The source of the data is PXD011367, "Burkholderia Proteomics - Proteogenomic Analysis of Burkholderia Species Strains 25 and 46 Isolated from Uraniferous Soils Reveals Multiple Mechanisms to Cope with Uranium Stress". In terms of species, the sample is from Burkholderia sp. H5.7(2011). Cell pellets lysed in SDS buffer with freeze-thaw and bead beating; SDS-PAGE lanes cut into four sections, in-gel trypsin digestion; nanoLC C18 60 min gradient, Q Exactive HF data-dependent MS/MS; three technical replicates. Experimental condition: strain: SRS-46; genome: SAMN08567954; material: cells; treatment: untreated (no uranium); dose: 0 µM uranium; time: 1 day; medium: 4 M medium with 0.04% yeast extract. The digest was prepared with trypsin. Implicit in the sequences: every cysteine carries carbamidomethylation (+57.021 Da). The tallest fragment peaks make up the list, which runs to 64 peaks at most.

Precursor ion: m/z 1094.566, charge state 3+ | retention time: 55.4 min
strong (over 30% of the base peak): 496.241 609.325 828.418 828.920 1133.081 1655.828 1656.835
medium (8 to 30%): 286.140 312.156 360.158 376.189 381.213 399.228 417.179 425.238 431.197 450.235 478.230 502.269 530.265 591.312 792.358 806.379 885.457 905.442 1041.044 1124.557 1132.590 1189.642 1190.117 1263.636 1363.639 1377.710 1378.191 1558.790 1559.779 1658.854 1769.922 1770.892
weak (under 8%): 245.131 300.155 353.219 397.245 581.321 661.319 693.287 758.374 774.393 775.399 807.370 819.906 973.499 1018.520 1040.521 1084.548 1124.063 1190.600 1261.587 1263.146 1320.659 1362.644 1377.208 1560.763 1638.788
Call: MLDAVIDFLPSPVDIPPVTGELENGEKTER
Conf.: good, 90%
Lower-ranked matches: -
Elemental formula: C145H233N35O49S; Monoisotopic mass: 3280.6537 Da; Intensity explained: 65%; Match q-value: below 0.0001; Protein match: Elongation factor G (fusA, A0A0J5VT33)
Labelled peaks: y11 1261.587; y12 1362.644; y14 1558.790; y15 1655.828; y15^2+ 828.418; y19^2+ 1040.521; y21^2+ 1132.590; b2 245.131; b3 360.158; b4 431.197; b5 530.265; b7 758.374; b8 905.442; b9 1018.520; y15-17 1638.788; y15-17^2+ 819.906; y21-17^2+ 1124.063; a5 502.269; int(DAV) 286.140; int(LDA) 300.155; int(PVD) 312.156; int(IDF) 376.189; int(PSPV) 381.213; int(PVDI) 425.238; int(PSPVD) 496.241; int(PSPVDI) 609.325; y15^2+ isotope 828.920; y21-17^2+ isotope 1124.557; y12 isotope 1363.639; y15 isotope 1656.835